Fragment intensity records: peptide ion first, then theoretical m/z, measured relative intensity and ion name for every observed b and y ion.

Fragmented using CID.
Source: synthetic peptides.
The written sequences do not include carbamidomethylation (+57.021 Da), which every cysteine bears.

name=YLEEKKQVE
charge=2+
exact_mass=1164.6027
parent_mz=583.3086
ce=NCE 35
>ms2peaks
889.463=100 (y7)
509.782=94 (b8 2+)
277.155=64 (b2)
501.777=62 (y8 2+)
760.420=49 (y6)
631.377=38 (y5)
445.235=35 (y7 2+)
503.282=26 (y4)
919.488=22 (b7)
535.240=21 (b4)
406.197=20 (b3)
247.129=17 (y2)
791.430=17 (b6)
460.248=10 (b7 2+)
663.335=7 (b5)
1018.557=7 (b8)
1002.547=5 (y8)
375.187=3 (y3)
380.714=3 (y6 2+)
316.192=2 (y5 2+)
396.219=1 (b6 2+)

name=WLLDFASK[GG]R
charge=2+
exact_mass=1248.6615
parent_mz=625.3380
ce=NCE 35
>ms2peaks
950.505=100 (y7)
837.421=79 (y6)
575.326=62 (y4)
300.171=55 (b2)
722.394=43 (y5)
504.289=34 (y3)
413.255=26 (b3)
475.756=23 (y7 2+)
528.282=19 (b4)
746.387=17 (b6)
833.419=10 (b7)
417.257=8 (y2)
538.282=8 (b8 2+)
675.350=8 (b5)
1075.557=8 (b8)
532.298=6 (y8 2+)
419.214=4 (y6 2+)
288.167=3 (y4 2+)
1063.589=1 (y8)

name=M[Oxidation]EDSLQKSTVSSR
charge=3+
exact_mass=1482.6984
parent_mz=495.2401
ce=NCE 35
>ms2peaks
604.318=100 (y11 2+)
448.251=90 (y4)
636.331=80 (y6)
349.183=60 (y3)
446.746=60 (y8 2+)
468.211=55 (b8 2+)
546.804=55 (y10 2+)
668.839=50 (y12 2+)
549.299=40 (y5)
382.717=30 (y7 2+)
720.287=25 (b6)
277.085=15 (b2)
518.734=15 (b9 2+)
392.112=10 (b3)
424.695=10 (b7 2+)
479.144=10 (b4)
503.288=10 (y9 2+)
848.382=10 (b7)
262.151=5 (y2)
568.269=5 (b10 2+)
592.228=5 (b5)
764.426=5 (y7)